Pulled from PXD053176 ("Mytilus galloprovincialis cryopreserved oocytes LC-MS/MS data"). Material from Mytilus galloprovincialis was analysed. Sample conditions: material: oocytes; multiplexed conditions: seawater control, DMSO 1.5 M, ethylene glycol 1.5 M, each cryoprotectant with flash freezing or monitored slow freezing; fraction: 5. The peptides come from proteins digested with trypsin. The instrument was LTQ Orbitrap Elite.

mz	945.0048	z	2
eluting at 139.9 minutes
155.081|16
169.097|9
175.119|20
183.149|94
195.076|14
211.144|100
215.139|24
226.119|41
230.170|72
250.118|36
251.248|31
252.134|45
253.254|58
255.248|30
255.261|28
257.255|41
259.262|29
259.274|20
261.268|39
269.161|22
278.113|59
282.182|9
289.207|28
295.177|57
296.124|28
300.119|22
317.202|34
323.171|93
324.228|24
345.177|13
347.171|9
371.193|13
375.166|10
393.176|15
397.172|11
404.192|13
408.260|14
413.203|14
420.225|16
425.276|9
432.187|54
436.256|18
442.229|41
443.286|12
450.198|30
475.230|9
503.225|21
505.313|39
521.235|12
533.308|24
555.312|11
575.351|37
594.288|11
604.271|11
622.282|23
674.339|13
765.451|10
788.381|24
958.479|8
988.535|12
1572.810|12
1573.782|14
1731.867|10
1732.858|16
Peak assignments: 175.12 -> y1, 230.17 -> whole tag, 289.21 -> a1, 317.20 -> b1, 575.35 -> y5, 674.34 -> b4, 788.38 -> b5, 958.48 -> b7, 988.54 -> y9, 1572.81 -> y14
Matches:
* [+229.1629]-SPMENIGLQDSLLSR 0.90
Modified residues: a TMT 6/10/11-plex tag on the N-terminus
Monoisotopic mass: 1887.9927 Da
Precursor mass error: +1.2 ppm
Cleavages seen: 7 of 14
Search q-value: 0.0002
Protein's organism: Mytilus galloprovincialis